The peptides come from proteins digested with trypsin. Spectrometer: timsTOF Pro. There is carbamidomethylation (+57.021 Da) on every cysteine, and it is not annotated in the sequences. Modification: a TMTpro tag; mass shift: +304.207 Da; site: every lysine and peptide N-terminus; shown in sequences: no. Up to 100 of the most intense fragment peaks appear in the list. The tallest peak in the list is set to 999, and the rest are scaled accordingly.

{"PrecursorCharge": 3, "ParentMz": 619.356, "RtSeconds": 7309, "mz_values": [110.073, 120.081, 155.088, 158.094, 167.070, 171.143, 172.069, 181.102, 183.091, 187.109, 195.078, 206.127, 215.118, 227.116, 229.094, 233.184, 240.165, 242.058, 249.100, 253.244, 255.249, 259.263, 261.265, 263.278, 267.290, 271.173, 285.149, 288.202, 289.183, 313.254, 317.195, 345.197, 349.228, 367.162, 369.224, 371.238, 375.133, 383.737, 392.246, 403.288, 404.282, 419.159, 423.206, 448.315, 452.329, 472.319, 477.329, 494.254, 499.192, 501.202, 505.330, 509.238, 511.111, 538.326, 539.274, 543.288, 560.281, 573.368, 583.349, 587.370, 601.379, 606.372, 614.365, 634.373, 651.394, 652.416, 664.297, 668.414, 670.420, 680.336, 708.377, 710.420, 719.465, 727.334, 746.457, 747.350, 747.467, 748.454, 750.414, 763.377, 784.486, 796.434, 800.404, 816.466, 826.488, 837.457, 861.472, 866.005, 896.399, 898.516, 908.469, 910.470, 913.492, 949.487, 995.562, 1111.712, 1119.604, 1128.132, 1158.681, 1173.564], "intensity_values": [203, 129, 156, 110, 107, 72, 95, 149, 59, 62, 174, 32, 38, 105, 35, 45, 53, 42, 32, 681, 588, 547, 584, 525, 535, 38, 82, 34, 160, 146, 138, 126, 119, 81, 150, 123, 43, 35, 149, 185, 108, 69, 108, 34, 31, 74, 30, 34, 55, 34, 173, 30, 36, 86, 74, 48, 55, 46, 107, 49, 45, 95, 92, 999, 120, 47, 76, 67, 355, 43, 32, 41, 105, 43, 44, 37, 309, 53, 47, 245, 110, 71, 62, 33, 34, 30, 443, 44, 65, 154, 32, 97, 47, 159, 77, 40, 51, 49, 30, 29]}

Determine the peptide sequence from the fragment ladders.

The precursor ion at m/z 619.356 carries charge 3+, so its neutral mass is 1855.046 Da.

With water plus a proton (19.018) as the starting point, the y ladder from the C-terminus reads:
y2 288.202: +269.184 = possibly L/I + R
y4 472.319: +184.117 = possibly A + L/I
y5 573.368: +101.049 = T
y6 670.420: +97.052 = P
y8 898.516: +228.096 = possibly D + L/I, or E + V, or M + P, or N + N
y9 995.562: +97.046 = P
From the final y ion to the full peptide (MH+): 860.49 = an unresolved gap

The b series goes from the N-terminus, and its starting value is a proton (1.007):
b1 392.246: +391.239 = S with the terminal +304.21
b2 505.330: +113.084 = L/I
b3 634.373: +129.043 = E
b4 747.467: +113.094 = L/I

b 747.467 plus y 995.562 differs from the neutral mass plus two protons by 114.03 = N

What the steps support is SLELNP(228.096 Da)PT(184.117 Da)(269.184 Da); they leave the rest open. L = Leu or Ile.

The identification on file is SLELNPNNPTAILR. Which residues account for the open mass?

228.096: NN, 228.086 by calculation
184.117: AI, 184.121 by calculation
269.184: LR, 269.185 by calculation
The peptide's calculated mass is 1855.049 Da.

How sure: very strong
Ions assigned:
288.202 y2+
472.319 y4+
573.368 y5+
670.420 y6+
898.516 y8+
995.562 y9+
392.246 b1+
505.330 b2+
634.373 b3+
747.467 b4+
158.094 y1-NH3+
271.173 y2-NH3+
652.416 y6-H2O+
383.737 y7-H2O++
477.329 a2+
606.372 a3+
719.465 a4+